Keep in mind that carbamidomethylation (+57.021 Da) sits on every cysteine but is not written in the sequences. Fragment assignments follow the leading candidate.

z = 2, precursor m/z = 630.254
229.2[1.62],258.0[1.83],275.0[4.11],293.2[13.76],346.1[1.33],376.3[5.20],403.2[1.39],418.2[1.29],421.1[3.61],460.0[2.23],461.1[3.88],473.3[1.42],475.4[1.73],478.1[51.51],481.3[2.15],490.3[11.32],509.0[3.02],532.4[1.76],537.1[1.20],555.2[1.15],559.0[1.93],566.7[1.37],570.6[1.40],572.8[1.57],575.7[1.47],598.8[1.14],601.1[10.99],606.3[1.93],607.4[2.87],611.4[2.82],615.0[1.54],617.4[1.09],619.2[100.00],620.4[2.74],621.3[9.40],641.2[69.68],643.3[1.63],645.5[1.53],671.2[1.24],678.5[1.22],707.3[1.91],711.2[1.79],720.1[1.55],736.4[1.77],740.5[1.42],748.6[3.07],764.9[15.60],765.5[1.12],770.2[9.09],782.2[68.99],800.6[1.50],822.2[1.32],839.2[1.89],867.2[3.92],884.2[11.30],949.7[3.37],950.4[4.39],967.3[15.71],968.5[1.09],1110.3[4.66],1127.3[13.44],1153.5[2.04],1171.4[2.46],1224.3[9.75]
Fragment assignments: y2+ 293.2 | y3+ 421.1 | y4+ 478.1 | y5+ 641.2 | y6+ 770.2 | y7+ 884.2 | b3+ 376.3 | b4+ 490.3 | b5+ 619.2 | b6+ 782.2 | b8+ 967.3 | b9+ 1127.3 | y2-H2O+ 275.0 | y4-H2O+ 460.0 | y4-NH3+ 461.1 | y7-NH3+ 867.2 | b5-H2O+ 601.1 | b8-NH3+ 950.4 | b9-NH3+ 1110.3 | precursor-H2O++ 621.3 | b5+ 13C 620.4 | b8+ 13C 968.5
Top hit: VEFNEYGQCN
Match confidence: 0.99
Calculated mass: 1258.4925 Da
Cleavages seen: 7 of 9
Source protein: Spider silk-constituting element SpiCE-NMa2A5 (SpiCE-NMa2A5, A0A8X6USZ9)
Position in protein: 94-103
Species: Nephila pilipes
Measured neutral mass: 1258.493 Da
Specificity: one end was not made by the enzyme

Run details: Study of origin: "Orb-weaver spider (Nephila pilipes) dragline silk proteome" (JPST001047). In terms of species, the sample is from Nephila pilipes. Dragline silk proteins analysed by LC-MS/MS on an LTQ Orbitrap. Sample conditions: material: dragline silk. Digestion enzyme: trypsin. Instrument = LTQ Orbitrap. Fragment masses are of low resolution, good to about 0.5 m/z.